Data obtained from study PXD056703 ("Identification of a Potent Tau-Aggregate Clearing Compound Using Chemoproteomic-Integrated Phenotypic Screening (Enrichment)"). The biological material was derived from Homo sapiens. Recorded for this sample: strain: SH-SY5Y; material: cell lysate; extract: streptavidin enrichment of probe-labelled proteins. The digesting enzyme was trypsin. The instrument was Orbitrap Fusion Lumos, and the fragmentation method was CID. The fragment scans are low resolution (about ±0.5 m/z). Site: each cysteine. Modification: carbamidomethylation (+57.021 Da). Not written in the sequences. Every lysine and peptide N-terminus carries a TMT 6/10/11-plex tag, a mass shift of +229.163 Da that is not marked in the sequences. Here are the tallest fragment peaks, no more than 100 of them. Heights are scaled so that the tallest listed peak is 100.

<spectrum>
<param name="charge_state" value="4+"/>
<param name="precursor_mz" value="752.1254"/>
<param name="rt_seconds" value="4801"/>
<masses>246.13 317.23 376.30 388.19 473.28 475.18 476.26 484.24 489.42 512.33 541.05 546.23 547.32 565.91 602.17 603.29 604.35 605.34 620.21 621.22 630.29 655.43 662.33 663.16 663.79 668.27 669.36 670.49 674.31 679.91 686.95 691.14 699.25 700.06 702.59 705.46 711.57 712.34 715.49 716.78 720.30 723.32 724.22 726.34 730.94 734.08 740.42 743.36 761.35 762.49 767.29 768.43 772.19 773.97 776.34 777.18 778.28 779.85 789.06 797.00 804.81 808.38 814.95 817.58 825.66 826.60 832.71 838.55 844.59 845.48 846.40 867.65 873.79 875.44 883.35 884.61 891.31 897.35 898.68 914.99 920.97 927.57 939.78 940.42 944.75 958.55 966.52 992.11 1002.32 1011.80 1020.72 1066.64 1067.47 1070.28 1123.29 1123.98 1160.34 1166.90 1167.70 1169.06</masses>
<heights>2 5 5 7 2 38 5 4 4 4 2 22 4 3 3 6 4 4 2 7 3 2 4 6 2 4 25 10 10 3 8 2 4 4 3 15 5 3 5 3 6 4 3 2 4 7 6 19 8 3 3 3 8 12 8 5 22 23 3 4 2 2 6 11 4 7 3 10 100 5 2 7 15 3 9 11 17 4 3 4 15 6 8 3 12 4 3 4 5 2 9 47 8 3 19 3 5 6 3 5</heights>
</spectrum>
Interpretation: ATAPVPTVGEGYGYGHESELSQASAAAR
Assignment confidence: 0.99
Molecular formula: C127[13C]4H202N35[15N]O45
Share of listed intensity explained: 35%
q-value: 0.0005
Measured neutral mass: 3004.472 Da
Annotation: 246.13 [y2]; 317.23 [y3]; 388.19 [y4]; 473.28 [b3]; 475.18 [y5]; 476.26 [y5 isotope]; 546.23 [y6]; 547.32 [y6 isotope]; 669.36 [b5]; 670.49 [b5 isotope]; 674.31 [y7]; 686.95 [b12(2+)]; 743.36 [y8-H2O]; 761.35 [y8]; 762.49 [y8 isotope]; 779.85 [y23(3+) or y15-H2O(2+)]; 817.58 [y16(2+)]; 966.52 [b8]; 1020.72 [y20(2+)]; 1066.64 [b19(2+)]; 1123.29 [b20(2+)]